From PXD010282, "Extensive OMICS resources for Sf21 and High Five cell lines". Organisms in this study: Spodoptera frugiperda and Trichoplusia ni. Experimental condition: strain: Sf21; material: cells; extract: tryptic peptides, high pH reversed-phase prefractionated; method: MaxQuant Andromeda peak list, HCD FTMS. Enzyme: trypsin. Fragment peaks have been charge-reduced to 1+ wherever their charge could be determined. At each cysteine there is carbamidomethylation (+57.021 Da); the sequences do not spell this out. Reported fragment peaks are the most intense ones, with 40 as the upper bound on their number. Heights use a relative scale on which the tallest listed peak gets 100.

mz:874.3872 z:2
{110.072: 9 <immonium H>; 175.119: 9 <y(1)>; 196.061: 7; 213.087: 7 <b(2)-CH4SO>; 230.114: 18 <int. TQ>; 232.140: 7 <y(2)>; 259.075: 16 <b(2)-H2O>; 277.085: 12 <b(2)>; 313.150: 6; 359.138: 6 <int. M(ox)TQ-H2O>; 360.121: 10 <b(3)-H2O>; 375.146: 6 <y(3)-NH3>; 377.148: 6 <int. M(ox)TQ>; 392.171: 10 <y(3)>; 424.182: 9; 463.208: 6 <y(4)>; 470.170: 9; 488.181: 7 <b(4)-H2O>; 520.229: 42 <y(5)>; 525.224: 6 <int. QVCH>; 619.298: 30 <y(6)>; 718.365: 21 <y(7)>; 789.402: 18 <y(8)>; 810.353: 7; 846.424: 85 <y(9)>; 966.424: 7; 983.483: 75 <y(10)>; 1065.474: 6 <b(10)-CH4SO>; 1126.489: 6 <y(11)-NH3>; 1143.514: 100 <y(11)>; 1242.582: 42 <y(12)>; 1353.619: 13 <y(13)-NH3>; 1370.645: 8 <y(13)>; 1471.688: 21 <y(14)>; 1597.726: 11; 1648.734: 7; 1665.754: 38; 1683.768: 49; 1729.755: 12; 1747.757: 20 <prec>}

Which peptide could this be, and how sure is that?
EM(ox)TQVCHGAVVGACGR - 0.99